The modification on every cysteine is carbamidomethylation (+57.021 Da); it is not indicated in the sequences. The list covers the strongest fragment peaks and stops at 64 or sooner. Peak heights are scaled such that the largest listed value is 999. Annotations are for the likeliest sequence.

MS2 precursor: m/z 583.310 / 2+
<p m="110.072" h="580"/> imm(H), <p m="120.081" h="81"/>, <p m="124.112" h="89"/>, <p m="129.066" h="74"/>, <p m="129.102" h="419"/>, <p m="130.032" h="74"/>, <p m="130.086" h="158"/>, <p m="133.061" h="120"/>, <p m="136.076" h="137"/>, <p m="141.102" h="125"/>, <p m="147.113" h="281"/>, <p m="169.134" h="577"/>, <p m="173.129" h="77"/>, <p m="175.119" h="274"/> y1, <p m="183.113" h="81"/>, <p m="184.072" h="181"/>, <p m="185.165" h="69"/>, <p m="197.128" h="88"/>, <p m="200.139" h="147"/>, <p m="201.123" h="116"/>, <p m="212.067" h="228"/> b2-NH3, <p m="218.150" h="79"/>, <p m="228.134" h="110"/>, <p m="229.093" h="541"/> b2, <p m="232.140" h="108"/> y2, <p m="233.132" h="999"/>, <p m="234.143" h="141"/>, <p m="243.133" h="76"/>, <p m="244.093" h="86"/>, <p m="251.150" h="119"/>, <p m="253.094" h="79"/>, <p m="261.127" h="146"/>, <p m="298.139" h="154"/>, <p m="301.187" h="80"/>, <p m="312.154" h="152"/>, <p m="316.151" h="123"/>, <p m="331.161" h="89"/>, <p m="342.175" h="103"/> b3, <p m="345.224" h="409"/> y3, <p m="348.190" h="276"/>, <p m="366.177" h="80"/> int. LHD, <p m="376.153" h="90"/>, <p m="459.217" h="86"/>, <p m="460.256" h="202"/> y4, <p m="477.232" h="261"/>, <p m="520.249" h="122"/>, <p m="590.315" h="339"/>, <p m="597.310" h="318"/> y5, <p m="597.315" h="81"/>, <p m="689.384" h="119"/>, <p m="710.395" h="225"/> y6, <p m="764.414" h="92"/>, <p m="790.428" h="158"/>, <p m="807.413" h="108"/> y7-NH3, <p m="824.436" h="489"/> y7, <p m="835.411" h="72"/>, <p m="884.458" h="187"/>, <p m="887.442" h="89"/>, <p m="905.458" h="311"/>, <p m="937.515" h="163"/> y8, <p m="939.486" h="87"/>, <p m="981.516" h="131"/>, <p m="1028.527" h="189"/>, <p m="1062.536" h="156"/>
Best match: NNINLHDIGR (near certain)
Modifications: none | Monoisotopic mass: 1164.6000 Da | Cleavages seen: 8 of 9 | Measured neutral mass: 1164.605 Da

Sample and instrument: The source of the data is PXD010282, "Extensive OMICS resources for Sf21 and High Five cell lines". The study's record names Spodoptera frugiperda and Trichoplusia ni. Recorded for this sample: strain: Sf21; material: cells; extract: tryptic peptides, high pH reversed-phase prefractionated; method: MaxQuant Andromeda peak list, HCD FTMS. Protease used: trypsin. Peaks come from MaxQuant's processed lists, in which most multiply charged fragments are given as 1+.